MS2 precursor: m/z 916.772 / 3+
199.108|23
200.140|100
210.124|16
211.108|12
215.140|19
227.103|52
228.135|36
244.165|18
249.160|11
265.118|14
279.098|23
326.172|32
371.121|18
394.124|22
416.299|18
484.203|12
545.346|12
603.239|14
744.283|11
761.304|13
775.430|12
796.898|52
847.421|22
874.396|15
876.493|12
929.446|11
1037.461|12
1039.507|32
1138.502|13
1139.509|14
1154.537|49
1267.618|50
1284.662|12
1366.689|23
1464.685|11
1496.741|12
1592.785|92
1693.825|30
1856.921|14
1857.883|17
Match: QVYDDGTLYTPEVLDM(diox)TTEELRK (90%)
Modifications: dioxidation on M16 | Elemental formula: C118H186N28O45S | Calculated monoisotopic mass: 2747.2848 Da | Matched intensity: 85% | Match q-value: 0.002 | Source protein: Large ribosomal subunit protein uL10 (rplp-0, Q93572) | Protein positions: 191-213 | Species: Caenorhabditis elegans | Observed mass: 2747.294 Da | Residues the ladder does not order: Q1-V2, Y3-L8, P11-E12, M16-T17, T18-E19, L21-K23
Fragment ions: {"int(TP)": 199.108, "a2": 200.140, "b2-H2O": 210.124, "b2-NH3": 211.108, "int(TL)": 215.140, "int(PE)": 227.103, "b2": 228.135, "int(YT)": 265.118, "int(YD)": 279.098, "int(PEV)": 326.172, "int(YDD)": 394.124, "y3": 416.299, "y4": 545.346, "b5-H2O": 603.239, "b7-H2O": 761.304, "y6": 775.430, "y13++": 796.898, "y14++": 847.421, "b8-H2O": 874.396, "b9-H2O": 1037.461, "y8": 1039.507, "b10-H2O": 1138.502, "b10-H2O isotope": 1139.509, "y9": 1154.537, "y10": 1267.618, "y11": 1366.689, "y13": 1592.785, "y14": 1693.825, "y15": 1856.921}

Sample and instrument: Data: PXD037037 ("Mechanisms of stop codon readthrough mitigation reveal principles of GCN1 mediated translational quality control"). Species in the dataset: Caenorhabditis elegans and Homo sapiens. Digest: trypsin. How were the spectra acquired? On Q Exactive HF, using HCD.